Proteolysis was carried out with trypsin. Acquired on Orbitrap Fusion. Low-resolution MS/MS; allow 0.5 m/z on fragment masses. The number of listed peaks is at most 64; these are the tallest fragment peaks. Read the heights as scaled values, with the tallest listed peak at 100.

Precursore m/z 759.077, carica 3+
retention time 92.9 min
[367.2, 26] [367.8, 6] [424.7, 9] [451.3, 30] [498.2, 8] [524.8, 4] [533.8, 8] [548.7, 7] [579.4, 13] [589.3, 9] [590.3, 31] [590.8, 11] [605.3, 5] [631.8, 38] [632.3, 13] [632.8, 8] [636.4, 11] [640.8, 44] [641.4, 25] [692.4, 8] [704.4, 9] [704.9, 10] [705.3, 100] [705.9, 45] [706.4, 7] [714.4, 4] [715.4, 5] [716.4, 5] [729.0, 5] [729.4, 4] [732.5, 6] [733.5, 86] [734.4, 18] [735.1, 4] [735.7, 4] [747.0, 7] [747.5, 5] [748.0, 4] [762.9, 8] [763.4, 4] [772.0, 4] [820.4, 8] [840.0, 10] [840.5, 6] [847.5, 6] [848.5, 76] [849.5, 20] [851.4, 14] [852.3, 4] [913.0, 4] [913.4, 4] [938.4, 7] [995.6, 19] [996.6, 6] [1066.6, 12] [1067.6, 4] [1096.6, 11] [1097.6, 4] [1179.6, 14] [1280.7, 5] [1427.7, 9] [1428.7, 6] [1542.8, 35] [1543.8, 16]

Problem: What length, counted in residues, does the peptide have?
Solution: It contains 15 residues.

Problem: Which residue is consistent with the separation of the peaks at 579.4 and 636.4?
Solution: Here the gap is 57.0, a match for glycine (G) with its residue mass of 57.0.

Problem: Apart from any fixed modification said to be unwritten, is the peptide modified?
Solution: Yes, record a TMTpro tag on the N-terminus and a TMTpro tag on K15.

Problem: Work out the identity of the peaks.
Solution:
* 451.3 = y(1)
* 579.4 = y(2)
* 636.4 = y(3)
* 733.5 = y(4)
* 367.2 = y(4)^2
* 848.5 = y(5)
* 424.7 = y(5)^2
* 995.6 = y(6)
* 498.2 = y(6)^2
* 1096.6 = y(7)
* 548.7 = y(7)^2
* 605.3 = y(8)^2
* 589.3 = b(3)
* 704.4 = b(4)
* 851.4 = b(5)
* 938.4 = b(6)
* 1066.6 = b(7)
* 533.8 = b(7)^2
* 1179.6 = b(8)
* 590.3 = b(8)^2
* 1280.7 = b(9)
* 640.8 = b(9)^2
* 1427.7 = b(10)
* 714.4 = b(10)^2
* 1542.8 = b(11)
* 772.0 = b(11)^2
* 820.4 = b(12)^2
* 913.0 = b(14)^2
* 715.4 = y(4)-H2O
* 716.4 = y(4)-NH3
* 524.8 = b(7)-H2O^2
* 631.8 = b(9)-H2O^2
* 705.3 = b(10)-H2O^2
* 762.9 = b(11)-H2O^2
* 840.0 = b(13)-H2O^2
* 734.4 = y(4) iso1
* 849.5 = y(5) iso1
* 852.3 = b(5) iso1
* 996.6 = y(6) iso1
* 1067.6 = b(7) iso1
* 1097.6 = y(7) iso1
* 1428.7 = b(10) iso1
* 1543.8 = b(11) iso1

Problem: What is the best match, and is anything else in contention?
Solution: [+304.2071]-NAVDFSQLTFDPGQK[+304.2071], confident, 99%

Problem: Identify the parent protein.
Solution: Semaphorin-5A (SEMA5A, F6TR62), residues 54 to 68 (other genes whose proteins hold it: 1).

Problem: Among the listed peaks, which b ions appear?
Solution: b3, b4, b5, b6, b7, b8, b9, b10, b11, b12 and b14.

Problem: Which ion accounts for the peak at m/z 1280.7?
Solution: Peak m/z 1280.7 -> b(9): the first 9 residues (NAVDFSQLT), charge 1+.